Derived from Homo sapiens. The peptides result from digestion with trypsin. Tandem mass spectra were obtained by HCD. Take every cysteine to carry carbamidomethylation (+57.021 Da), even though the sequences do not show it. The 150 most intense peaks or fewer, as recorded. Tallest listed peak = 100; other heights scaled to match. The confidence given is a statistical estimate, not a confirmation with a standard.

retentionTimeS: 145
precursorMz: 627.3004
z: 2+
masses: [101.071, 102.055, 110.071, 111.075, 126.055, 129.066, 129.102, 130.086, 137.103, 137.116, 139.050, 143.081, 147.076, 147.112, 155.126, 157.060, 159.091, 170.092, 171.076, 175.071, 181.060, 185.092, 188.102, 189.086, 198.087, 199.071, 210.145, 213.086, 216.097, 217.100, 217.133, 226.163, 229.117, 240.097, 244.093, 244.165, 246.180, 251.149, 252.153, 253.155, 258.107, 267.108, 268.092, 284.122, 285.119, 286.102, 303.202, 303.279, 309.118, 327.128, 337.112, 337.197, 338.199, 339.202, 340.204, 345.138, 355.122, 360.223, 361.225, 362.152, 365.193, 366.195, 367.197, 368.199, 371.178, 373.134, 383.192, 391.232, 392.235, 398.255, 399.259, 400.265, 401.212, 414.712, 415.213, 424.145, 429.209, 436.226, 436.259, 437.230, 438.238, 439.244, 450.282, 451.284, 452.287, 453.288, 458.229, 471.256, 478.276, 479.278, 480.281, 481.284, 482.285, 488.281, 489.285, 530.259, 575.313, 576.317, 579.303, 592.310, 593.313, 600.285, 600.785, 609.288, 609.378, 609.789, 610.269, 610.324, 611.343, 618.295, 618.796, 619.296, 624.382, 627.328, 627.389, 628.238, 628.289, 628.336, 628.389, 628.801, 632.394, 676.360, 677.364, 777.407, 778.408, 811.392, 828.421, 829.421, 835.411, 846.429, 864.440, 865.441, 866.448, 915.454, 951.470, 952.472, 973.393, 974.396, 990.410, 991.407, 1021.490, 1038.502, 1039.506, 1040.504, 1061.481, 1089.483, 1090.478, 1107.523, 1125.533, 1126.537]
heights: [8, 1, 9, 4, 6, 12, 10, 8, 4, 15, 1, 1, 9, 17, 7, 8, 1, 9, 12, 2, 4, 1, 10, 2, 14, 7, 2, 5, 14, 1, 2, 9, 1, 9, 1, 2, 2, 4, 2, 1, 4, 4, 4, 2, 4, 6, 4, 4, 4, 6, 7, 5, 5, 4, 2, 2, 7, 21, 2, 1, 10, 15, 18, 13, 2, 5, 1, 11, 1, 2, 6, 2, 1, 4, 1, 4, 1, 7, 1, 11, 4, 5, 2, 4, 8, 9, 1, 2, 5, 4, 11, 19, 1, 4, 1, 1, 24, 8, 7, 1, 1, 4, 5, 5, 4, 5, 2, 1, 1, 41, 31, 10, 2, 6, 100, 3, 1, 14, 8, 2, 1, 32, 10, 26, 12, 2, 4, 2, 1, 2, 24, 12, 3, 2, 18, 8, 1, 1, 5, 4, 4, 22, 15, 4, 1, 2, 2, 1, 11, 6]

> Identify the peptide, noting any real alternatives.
{"QSSSSTTSQGGVK": "99%"}

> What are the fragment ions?
m/z 147.112: y1
m/z 246.180: y2
m/z 303.202: y3
m/z 360.223: y4
m/z 488.281: y5
m/z 575.313: y6
m/z 676.360: y7
m/z 777.407: y8
m/z 864.440: y9
m/z 951.470: y10
m/z 1038.502: y11
m/z 1125.533: y12
m/z 216.097: b2
m/z 129.102: y1-H2O
m/z 130.086: y1-NH3
m/z 471.256: y5-NH3
m/z 846.429: y9-H2O
m/z 1107.523: y12-H2O
m/z 198.087: b2-H2O
m/z 199.071: b2-NH3
m/z 285.119: b3-H2O
m/z 286.102: b3-NH3
m/z 373.134: b4-NH3
m/z 990.410: b11-H2O
m/z 1089.483: b12-H2O
m/z 101.071: a1
m/z 188.102: a2
m/z 618.295: prec-H2O^2
m/z 147.076: int(SS-CO)
m/z 157.060: int(SS-H2O)
m/z 171.076: int(ST-H2O)
m/z 175.071: int(SS)
m/z 189.086: int(ST)
m/z 217.100: b2 M+1
m/z 361.225: y4 M+1
m/z 489.285: y5 M+1
m/z 576.317: y6 M+1
m/z 618.796: prec-H2O^2 M+1
m/z 619.296: prec-H2O^2 M+2
m/z 677.364: y7 M+1
m/z 778.408: y8 M+1
m/z 865.441: y9 M+1
m/z 866.448: y9 M+2
m/z 952.472: y10 M+1
m/z 991.407: b11-H2O M+1
m/z 1039.506: y11 M+1
m/z 1040.504: y11 M+2
m/z 1090.478: b12-H2O M+1
m/z 1126.537: y12 M+1

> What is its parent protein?
Negative elongation factor E (NELFE, P18615), residues 35 to 47.

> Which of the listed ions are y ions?
y1, y2, y3, y4, y5, y6, y7, y8, y9, y10, y11 and y12.

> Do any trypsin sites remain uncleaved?
No missed cleavages.

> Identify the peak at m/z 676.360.
The peak at m/z 676.360 belongs to y7, i.e. the last 7 residues (TSQGGVK), charge 1+.